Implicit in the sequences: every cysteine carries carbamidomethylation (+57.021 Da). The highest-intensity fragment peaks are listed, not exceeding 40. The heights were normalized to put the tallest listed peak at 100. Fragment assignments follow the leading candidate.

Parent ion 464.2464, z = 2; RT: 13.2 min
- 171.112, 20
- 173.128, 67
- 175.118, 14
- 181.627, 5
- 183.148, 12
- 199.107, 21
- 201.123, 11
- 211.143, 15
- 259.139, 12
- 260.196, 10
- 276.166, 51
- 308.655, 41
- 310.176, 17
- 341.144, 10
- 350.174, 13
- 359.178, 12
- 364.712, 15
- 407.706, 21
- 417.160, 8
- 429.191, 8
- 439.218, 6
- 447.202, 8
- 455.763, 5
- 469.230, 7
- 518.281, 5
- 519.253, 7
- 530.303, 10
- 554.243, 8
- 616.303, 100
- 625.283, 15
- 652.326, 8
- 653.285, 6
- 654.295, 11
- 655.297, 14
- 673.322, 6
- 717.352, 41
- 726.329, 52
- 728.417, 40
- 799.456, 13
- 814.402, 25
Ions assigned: internal PT-CO 171.11, y1 175.12, a2 183.15, internal PT 199.11, b2 211.14, y2-NH3 259.14, y2 276.17, y5^2+ 308.66, internal PQD 341.14, y6-H2O^2+ 350.17, y6^2+ 359.18, y7^2+ 407.71, y4 519.25, y5 616.30, b6 652.33, y6 717.35, y7 814.40
Match: LPTPQDTR
Estimated confidence: secure
Modified residues: none
Formula: C39H66N12O14
Theoretical neutral mass: 926.4821 Da
Error: -4.2 ppm
Bonds covered: 6 of 7
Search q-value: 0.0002
Protein: Sporulation protein RMD1 (RMD1, Q03441)
Organism: Saccharomyces cerevisiae
Observed mass: 926.478 Da
Peptide ends: one end was not made by the enzyme
Residues whose order the peaks leave open: Q5-D6

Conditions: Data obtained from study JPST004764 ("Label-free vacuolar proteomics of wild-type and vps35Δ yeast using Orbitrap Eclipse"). Sample origin: Saccharomyces cerevisiae. The sample: strain: BY4741; material: isolated vacuoles; genotype: vps35 deletion; time: stationary phase. The digesting enzyme was trypsin. Precursors were fragmented using HCD; instrument: Orbitrap Eclipse.